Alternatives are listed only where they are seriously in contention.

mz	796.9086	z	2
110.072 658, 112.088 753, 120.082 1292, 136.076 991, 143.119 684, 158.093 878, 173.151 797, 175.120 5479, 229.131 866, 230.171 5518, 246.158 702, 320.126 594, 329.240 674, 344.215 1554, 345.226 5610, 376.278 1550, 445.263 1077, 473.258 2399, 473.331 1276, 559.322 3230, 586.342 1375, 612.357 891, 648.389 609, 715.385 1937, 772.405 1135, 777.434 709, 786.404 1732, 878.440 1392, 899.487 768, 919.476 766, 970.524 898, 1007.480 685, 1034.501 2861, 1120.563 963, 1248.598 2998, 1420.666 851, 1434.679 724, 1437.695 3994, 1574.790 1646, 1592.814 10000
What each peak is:
mz,ion
112.088,R-NH3 immonium
120.082,F immonium
158.093,y1-NH3
175.120,y1
229.131,y2-NH3
230.171,tag ion
246.158,y2
320.126,int(GFD)
344.215,b1
345.226,y3
445.263,a2
473.258,b2
559.322,y5
586.342,b3
715.385,b4
772.405,b5
878.440,y8
919.476,b6
1007.480,y9
1034.501,b7
1120.563,y10
1248.598,b9
1592.814,p
Top candidate: [TMT6plex]-NELEGFDVDVAR
P(correct): 0.99
Theoretical neutral mass: 1591.8045 Da
Intensity explained: 74%
Backbone bonds with an ion: 10 of 11
Organism: Cupriavidus necator
Residues the ladder does not order: V8-D9

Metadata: The analysed material came from Cupriavidus necator H16. The sample: strain: H16; material: cells. The sample was digested using trypsin. Instrument: Q Exactive. Processing: isotope clusters collapsed and converted to charge 1; other peaks left as measured.